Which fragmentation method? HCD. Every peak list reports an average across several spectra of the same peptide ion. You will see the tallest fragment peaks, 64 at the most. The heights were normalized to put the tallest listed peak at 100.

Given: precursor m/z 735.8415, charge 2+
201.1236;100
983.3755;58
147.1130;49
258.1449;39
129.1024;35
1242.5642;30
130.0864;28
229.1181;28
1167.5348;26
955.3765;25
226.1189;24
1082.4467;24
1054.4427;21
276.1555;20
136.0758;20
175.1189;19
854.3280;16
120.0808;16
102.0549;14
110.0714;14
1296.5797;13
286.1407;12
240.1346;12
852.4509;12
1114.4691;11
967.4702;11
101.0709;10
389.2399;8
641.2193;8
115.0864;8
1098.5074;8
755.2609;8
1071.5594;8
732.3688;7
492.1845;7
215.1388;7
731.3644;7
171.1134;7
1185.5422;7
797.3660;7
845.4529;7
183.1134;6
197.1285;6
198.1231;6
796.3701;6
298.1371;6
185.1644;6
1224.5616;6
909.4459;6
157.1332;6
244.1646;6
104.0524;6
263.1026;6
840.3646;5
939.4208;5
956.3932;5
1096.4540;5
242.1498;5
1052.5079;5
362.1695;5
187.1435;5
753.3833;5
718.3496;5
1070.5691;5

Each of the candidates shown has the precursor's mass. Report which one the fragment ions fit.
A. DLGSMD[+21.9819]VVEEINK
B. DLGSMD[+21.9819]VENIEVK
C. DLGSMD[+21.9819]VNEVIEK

Answer: C

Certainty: secure, 99%
What each peak is:
y1: 147.11
y2: 276.16
y3: 389.24
y8: 967.47
y9: 1098.51
y10: 1185.54
y11: 1242.56
b2: 229.12
b3: 286.14
b6: 641.22
b8: 854.33
b9: 983.38
b10: 1082.45
y1-H2O: 129.10
y1-NH3: 130.09
y10-H2O: 1167.53
y11-H2O: 1224.56
a2: 201.12
a3: 258.14
a9: 955.38
a10: 1054.44
internal LG: 171.11
Imm-E: 102.05
Imm-M: 104.05
a9+i: 956.39